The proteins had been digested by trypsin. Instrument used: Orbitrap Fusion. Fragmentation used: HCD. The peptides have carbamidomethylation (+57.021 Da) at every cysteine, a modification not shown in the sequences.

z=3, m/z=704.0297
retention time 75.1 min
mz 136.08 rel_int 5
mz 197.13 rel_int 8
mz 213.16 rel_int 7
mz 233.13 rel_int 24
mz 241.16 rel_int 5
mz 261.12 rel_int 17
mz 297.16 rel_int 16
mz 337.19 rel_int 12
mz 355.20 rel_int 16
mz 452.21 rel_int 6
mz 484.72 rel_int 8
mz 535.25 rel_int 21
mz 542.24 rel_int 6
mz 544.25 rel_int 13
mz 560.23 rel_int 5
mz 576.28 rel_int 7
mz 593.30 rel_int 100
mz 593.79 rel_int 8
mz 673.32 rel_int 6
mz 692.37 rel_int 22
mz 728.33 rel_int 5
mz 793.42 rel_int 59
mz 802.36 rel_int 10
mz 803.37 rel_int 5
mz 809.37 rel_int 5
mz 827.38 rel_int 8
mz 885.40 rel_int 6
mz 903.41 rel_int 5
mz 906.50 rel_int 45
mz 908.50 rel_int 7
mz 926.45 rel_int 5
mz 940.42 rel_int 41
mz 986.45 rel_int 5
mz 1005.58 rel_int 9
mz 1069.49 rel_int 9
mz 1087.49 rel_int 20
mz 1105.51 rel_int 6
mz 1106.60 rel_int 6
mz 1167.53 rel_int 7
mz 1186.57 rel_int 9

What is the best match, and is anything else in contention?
{"PYPSDLETTTVITVPTGYR": 0.99}

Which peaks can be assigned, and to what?
593.30 [y5], 297.16 [y5++], 692.37 [y6], 793.42 [y7], 906.50 [y8], 1005.58 [y9], 261.12 [b2], 560.23 [b5], 673.32 [b6], 802.36 [b7], 903.41 [b8], 1105.51 [b10], 576.28 [y5-NH3], 885.40 [b8-H2O], 986.45 [b9-H2O], 1087.49 [b10-H2O], 1186.57 [b11-H2O], 233.13 [a2], 197.13 [VP internal], 213.16 [VI internal], 355.20 [VPTG internal], 542.24 [PSDLE internal], 136.08 [imm Y]

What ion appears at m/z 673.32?
The ion at m/z 673.32 is b6, corresponding to the first 6 residues (PYPSDL), charge 1+.